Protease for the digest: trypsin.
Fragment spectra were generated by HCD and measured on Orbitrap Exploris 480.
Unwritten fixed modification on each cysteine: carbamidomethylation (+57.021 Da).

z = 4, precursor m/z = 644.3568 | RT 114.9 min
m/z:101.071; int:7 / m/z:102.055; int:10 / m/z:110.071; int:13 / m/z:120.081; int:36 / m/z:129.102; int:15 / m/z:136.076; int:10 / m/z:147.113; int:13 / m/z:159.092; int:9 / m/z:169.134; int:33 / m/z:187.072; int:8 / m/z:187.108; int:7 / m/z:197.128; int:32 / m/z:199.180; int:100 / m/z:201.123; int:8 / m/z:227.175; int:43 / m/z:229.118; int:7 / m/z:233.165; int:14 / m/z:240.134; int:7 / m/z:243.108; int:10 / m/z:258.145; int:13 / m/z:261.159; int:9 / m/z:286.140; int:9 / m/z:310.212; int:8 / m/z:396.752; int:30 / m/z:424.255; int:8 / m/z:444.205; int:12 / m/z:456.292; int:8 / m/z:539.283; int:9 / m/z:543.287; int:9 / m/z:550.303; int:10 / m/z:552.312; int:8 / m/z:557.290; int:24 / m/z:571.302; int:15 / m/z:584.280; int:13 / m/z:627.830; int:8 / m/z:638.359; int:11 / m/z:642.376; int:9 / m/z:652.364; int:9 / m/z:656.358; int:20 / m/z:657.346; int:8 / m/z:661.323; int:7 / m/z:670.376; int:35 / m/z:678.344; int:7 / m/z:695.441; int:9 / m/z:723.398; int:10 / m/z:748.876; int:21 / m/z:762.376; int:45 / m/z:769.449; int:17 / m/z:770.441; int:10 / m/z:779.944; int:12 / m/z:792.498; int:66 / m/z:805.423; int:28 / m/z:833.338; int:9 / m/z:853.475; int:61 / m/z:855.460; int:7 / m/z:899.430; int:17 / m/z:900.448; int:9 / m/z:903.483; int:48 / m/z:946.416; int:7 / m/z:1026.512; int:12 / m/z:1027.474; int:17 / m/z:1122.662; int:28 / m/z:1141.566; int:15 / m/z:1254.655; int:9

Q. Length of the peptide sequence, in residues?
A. Its length is 23 residues.

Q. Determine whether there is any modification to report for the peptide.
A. The answer is no.

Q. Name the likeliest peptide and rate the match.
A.
1. IIGETGVVPVINQIELHPDFQQK [99%]

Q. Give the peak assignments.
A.
  199.180 a2+
  903.483 y15++
  762.376 y6+
  227.175 b2+
  120.081 F immonium
  670.376 b7+
  169.134 internal VP-CO
  197.128 internal VP
  805.423 y13++
  748.876 y12++
  769.449 b8+
  899.430 y7+
  129.102 y1-H2O+
  571.302 b6+
  1141.566 y9+
  110.071 H immonium
  258.145 y2-NH3+
  147.113 y1+
  243.108 internal NQ
  550.303 y4+
  102.055 E immonium
  652.364 b7-H2O+
  1254.655 y10+
  187.072 internal GE
  627.830 y10++
  424.255 internal PVIN
  552.312 internal PVINQ
  310.212 internal PVI
  101.071 Q immonium